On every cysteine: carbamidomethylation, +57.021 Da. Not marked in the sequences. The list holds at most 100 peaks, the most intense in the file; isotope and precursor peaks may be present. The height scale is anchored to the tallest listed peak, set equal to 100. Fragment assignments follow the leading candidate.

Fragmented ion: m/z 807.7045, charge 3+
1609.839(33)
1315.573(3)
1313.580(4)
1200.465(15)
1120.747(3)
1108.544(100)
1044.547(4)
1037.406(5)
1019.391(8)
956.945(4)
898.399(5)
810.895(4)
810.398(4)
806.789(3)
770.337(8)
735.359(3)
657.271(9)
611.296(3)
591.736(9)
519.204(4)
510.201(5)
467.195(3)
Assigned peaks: {"1108.544": "y9", "1200.465": "b11", "770.337": "y6", "1019.391": "b10-H2O", "1037.406": "b10", "898.399": "y7", "956.945": "y17-NH3(2+)", "1044.547": "y9-CH4SO"}
Best hit: ACLM[Oxidation]EGASNSYIPLQFM[Oxidation]NSQK (prob. 0.90)
Mods: oxidation on M4 and oxidation on M17
Elemental formula: C102H161N27O35S3
Calculated monoisotopic mass: 2420.0811 Da
Explained intensity: 62%
Bond coverage: 5 of 20
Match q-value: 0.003
Protein: Peroxisomal ATPase PEX1 (P43SY_009144, A0AAD5M3G1)
Position in protein: 141-161

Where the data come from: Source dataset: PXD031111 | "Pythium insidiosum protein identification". organism=Pythium sp. PV So7. Recorded for this sample: strain: Pi-S; material: cell-free culture filtrate; medium: Sabouraud dextrose broth; time: 7 days; treatment: 25 °C (ambient temperature). The digestion used trypsin. Source instrument: Bruker Daltonics micrOTOF series.